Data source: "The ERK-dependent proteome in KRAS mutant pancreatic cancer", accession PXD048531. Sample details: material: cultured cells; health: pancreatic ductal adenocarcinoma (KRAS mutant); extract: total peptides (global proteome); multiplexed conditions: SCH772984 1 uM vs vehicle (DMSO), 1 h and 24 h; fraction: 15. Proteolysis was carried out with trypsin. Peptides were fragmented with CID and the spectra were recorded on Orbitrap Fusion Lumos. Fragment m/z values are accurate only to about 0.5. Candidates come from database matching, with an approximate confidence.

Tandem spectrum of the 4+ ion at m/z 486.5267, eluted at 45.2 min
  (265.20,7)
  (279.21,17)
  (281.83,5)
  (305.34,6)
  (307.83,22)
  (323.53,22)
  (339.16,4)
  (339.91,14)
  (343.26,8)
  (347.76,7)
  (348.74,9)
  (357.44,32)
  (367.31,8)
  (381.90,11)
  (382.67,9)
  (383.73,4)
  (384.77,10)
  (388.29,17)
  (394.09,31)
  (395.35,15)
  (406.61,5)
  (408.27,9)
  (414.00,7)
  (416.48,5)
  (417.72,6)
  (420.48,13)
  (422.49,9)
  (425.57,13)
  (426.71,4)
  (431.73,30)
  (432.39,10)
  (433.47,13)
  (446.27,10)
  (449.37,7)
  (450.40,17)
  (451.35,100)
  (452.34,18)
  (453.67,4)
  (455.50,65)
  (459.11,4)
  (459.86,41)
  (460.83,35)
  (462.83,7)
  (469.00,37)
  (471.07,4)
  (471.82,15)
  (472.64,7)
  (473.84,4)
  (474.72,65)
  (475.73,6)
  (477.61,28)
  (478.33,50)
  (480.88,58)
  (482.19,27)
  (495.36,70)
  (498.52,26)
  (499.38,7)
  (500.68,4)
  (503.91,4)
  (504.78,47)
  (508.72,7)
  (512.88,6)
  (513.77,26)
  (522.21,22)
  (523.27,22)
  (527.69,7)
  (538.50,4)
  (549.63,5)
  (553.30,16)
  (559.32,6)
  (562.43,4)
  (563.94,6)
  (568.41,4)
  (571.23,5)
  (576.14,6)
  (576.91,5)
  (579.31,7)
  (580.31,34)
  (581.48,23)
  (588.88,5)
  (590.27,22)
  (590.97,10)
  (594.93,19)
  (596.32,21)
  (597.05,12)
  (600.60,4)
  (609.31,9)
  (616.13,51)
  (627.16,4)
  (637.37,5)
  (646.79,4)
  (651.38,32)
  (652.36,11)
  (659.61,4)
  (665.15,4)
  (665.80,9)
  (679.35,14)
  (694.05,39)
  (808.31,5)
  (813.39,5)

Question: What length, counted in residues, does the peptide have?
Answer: It contains 12 residues.

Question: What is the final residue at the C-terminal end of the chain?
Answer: K, that is, lysine.

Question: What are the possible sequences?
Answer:
- [+304.2071]-DHGVLESHLAEK[+304.2071] 99%

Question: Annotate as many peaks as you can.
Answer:
| m/z | ion |
|---|---|
| 451.35 | y1 |
| 455.50 | b10+++ |
| 616.13 | y8++ |
| 478.33 | b6++ |
| 694.05 | y10++ |
| 580.31 | y2 |
| 357.44 | b4++ |
| 651.38 | y3 |
| 394.09 | b8+++ |
| 431.73 | b9+++ |
| 482.19 | prec-H2O++++ |
| 590.27 | b8++ |
| 307.83 | b3++ |
| 596.32 | b3-H2O |
| 452.34 | y1 13C |
| 279.21 | b2++ |
| 652.36 | y3 13C |

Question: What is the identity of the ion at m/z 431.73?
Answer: What appears at m/z 431.73 is b9+++, namely the first 9 residues (DHGVLESHL), charge 3+.

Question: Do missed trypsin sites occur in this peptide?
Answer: Missed cleavages: none.

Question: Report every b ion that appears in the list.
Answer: b2, b3, b4, b6, b8, b9 and b10.